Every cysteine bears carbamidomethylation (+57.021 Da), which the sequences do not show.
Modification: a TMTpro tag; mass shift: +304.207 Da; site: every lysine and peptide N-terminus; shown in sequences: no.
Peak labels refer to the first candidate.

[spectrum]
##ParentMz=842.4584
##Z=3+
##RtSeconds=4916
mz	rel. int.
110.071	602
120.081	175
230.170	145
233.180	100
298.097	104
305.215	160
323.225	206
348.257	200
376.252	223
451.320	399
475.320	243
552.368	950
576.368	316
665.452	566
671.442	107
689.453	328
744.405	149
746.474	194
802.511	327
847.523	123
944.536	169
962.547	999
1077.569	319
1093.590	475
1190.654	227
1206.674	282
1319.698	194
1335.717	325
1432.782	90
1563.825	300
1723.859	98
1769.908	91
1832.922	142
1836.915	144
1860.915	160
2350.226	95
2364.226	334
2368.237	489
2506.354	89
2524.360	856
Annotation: 962.547 b7, 552.368 y2, 110.071 immonium H, 665.452 y3, 1093.590 b8, 451.320 y1, 689.453 b4, 802.511 y4, 1335.717 b10, 1077.569 y6, 576.368 b3, 1563.825 b12, 1206.674 b9, 475.320 b2, 1190.654 y7, 376.252 b1, 348.257 a1, 1319.698 y8, 746.474 b5, 944.536 b7-H2O, 1860.915 b14, 305.215 intact tag, 1836.915 y13, 1832.922 a14, 847.523 b6, 671.442 b4-H2O, 298.097 internal-CH, 1723.859 b13, 1432.782 y9
Proposed peptide: AVTIGTDMLELDCHITK [very strong, 99%]
PTMs: only the fixed ones | Mass error: +0.3 ppm | Bonds covered: 16 of 16 | Protein: Lysophospholipase D GDPD1 (Gdpd1, Q0VGK4) | Position in protein: 63-79 | Organism: Rattus norvegicus | Measured neutral mass: 2524.353 Da

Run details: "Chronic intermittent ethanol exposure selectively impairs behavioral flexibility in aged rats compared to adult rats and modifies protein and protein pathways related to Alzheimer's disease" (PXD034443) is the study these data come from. Derived from Rattus norvegicus. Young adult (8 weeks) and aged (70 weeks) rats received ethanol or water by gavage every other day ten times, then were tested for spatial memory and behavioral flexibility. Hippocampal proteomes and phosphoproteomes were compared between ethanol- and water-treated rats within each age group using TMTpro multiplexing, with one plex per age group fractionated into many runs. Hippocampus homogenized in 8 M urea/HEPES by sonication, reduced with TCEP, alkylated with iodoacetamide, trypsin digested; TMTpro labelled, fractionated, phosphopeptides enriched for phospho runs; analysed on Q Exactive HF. Experimental condition: material: hippocampus; time: aged (70 weeks old at start); tmt mix: ethanol gavage and water gavage rats; fraction: 3. Proteins were subjected to digestion with trypsin. The peptides were measured on Q Exactive HF.